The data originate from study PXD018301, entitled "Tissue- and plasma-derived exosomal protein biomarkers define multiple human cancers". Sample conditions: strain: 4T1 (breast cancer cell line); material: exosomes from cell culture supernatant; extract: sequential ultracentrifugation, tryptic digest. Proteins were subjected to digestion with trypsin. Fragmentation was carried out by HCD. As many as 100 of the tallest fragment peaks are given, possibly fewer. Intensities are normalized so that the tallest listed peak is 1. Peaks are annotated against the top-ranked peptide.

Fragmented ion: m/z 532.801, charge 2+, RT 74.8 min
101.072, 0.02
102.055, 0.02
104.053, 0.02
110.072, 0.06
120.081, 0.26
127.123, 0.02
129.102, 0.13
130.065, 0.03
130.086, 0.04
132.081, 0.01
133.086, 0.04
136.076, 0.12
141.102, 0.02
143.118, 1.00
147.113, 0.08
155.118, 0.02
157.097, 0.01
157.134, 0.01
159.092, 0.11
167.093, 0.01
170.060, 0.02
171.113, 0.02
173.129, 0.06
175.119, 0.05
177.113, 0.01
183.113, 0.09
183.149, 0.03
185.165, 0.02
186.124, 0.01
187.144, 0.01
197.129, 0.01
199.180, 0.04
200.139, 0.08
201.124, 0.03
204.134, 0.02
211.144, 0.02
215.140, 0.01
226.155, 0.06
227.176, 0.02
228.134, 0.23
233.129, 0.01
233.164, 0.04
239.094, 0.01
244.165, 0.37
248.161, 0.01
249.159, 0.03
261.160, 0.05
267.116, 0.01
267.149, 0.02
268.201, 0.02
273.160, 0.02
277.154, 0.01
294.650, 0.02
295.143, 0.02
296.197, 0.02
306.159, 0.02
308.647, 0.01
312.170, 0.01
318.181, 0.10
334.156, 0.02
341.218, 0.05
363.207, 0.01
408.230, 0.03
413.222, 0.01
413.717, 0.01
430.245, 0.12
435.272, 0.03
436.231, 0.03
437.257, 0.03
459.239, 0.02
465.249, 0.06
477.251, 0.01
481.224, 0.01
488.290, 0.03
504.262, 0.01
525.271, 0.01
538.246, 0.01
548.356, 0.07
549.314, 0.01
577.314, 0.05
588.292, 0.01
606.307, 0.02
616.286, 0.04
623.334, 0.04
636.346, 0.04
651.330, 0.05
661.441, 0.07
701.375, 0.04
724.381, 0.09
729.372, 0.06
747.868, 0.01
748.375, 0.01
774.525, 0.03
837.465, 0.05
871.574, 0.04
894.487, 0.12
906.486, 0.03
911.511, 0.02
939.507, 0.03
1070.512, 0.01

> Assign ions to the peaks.
147.113: y1 +K; 244.165: y2 +P; 430.245: y3 +W; 577.314: y4 +F; 724.381: y5 +F; 837.465: y6 +L; 894.487: y7 +G; 171.113: b1 +[+57.0215]-I; 228.134: b2 +G; 341.218: b3 +L; 488.290: b4 +F; 129.102: y1-H2O; 130.086: y1-NH3; 226.155: y2-H2O; 413.222: y3-NH3; 143.118: a1; 200.139: a2; 233.164: int(LF-CO); 261.160: int(LF); 267.149: int(FF-CO); 295.143: int(FF); 306.159: int(FW-CO); 318.181: int(GLF); 334.156: int(FW); 408.230: int(LFF); 465.249: int(GLFF); 481.224: int(FFW); 120.081: immonium F; 159.092: immonium W

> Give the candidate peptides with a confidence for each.
[+57.0215]-IGLFFWPK 90%

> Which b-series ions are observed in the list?
b1, b2, b3 and b4.

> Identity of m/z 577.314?
The m/z 577.314 peak is y4, meaning the last 4 residues (FWPK), charge 1+.

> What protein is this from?
Band 4.1-like protein 5 (EPB41L5, Q9HCM4, Homo sapiens), residues 263 to 270 (not unique: other genes encoding it, 3).